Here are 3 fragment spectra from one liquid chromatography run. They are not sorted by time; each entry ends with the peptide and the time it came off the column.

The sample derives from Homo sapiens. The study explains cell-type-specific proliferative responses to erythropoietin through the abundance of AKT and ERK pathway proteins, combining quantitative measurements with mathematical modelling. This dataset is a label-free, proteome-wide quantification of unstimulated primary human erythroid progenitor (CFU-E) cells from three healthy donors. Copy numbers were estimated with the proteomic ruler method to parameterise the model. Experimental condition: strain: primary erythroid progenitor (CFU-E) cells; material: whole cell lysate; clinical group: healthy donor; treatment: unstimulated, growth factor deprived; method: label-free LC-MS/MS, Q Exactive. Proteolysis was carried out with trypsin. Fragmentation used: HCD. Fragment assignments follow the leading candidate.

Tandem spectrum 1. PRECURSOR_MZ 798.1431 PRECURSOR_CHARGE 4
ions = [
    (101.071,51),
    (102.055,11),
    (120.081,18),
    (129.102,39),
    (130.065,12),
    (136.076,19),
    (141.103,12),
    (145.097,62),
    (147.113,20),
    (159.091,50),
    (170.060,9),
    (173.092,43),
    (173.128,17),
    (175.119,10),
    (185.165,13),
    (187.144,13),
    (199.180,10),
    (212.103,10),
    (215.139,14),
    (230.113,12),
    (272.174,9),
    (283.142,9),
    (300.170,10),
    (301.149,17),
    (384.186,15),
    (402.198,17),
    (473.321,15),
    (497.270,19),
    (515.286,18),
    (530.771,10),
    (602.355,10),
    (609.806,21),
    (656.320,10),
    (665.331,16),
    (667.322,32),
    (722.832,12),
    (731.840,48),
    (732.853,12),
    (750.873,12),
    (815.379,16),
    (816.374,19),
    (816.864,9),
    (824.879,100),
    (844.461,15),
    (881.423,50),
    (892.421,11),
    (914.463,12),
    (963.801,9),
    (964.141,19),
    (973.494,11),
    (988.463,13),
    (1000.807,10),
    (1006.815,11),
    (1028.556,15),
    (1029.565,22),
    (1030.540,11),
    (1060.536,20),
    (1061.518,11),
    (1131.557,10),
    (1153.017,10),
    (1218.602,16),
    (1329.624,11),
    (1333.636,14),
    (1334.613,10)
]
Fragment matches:
147.11,y1 +K
473.32,y4 +GLR
602.36,y5 +E
844.46,y7 +NQ
973.49,y8 +E
1060.54,y9 +S
530.77,y9++
1131.56,y10 +A
1218.60,y11 +S
609.81,y11++
1333.64,y12 +D
667.32,y12++
731.84,y13++ +E
824.88,y14++ +W
881.42,y15++ +I
988.46,y17++ +DV
1153.02,y20++ +EAE
892.42,y23+++ +LEK
963.80,y25+++ +TI
173.09,b2 +TA
301.15,b3 +Q
402.20,b4 +T
515.29,b5 +I
665.33,b12++
129.10,y1-H2O
722.83,y13-H2O++
816.37,y14-NH3++
1329.62,y23-NH3++
283.14,b3-H2O
384.19,b4-H2O
497.27,b5-H2O
656.32,b12-H2O++
145.10,a2
187.14,int(TI-CO)
212.10,int(QT-H2O)
215.14,int(TI)
230.11,int(QT)
272.17,int(IW-CO)
300.17,int(IW)
101.07,Q immonium
102.06,E immonium
159.09,W immonium
964.14,y25+++ isotope
Sequences that fit:
  TAQTILEKEAEDVIWEDSASENQEGLRK	0.99
tR = 123.3 min

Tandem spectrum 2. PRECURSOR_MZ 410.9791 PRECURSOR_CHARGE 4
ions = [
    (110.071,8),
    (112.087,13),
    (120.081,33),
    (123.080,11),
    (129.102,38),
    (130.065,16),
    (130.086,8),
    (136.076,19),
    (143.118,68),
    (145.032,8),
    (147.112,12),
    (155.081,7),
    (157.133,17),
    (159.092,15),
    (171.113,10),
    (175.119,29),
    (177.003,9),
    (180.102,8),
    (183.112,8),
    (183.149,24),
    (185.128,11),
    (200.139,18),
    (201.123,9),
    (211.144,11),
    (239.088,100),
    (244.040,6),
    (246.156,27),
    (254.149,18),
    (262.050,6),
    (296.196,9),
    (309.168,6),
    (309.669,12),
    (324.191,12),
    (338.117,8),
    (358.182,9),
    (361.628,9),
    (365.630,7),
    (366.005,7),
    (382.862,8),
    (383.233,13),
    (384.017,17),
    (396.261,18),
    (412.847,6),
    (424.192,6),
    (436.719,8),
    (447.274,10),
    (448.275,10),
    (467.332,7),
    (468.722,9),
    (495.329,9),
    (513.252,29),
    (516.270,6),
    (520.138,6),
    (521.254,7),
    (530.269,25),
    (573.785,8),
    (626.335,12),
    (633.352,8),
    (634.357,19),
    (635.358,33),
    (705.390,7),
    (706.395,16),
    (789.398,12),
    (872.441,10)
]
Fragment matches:
175.12,y1 +R
513.25,y4 +SNH
626.34,y5 +I
789.40,y6 +Y
468.72,y7++ +M[+15.9949]
573.79,y9++ +PI
382.86,y9+++
396.26,b4
495.33,b5 +V
872.44,y7-CH4SO
436.72,y7-CH4SO++
467.33,a5
110.07,H immonium
112.09,R-NH3 immonium
136.08,Y immonium
Sequences that fit:
  KIPGVPIM[+15.9949]YISNHR	0.99
tR = 92.4 min

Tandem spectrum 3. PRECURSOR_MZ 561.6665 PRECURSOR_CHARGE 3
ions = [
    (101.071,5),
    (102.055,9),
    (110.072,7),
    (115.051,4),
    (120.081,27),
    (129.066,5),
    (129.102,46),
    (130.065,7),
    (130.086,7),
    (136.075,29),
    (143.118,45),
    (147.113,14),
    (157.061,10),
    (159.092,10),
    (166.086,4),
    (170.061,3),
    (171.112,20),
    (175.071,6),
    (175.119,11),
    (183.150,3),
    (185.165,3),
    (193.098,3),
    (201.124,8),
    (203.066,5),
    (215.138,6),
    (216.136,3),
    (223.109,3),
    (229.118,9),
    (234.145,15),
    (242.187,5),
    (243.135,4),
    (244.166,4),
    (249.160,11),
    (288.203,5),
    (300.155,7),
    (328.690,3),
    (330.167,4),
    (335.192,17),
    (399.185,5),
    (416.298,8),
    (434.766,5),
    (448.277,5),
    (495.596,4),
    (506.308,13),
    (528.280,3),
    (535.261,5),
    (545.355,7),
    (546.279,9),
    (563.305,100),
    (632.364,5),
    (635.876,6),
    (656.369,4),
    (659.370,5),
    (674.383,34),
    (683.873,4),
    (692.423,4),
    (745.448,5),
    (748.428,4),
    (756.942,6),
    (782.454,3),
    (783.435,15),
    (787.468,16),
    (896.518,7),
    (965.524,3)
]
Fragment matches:
147.11,y1 +K
416.30,y3 +LR
674.38,y5 +EE
787.47,y6 +I
635.88,y10++
692.42,y11++ +L
756.94,y12++ +E
171.11,b2 +GL
300.16,b3 +E
783.44,b7
896.52,b8 +L
129.10,y1-H2O
130.09,y1-NH3
656.37,y5-H2O
328.69,y5-H2O++
748.43,y12-NH3++
143.12,a2
528.28,int(EELR)
101.07,Q immonium
102.06,E immonium
Sequences that fit:
  GLELKQNLIEELRK	0.99
tR = 103.6 min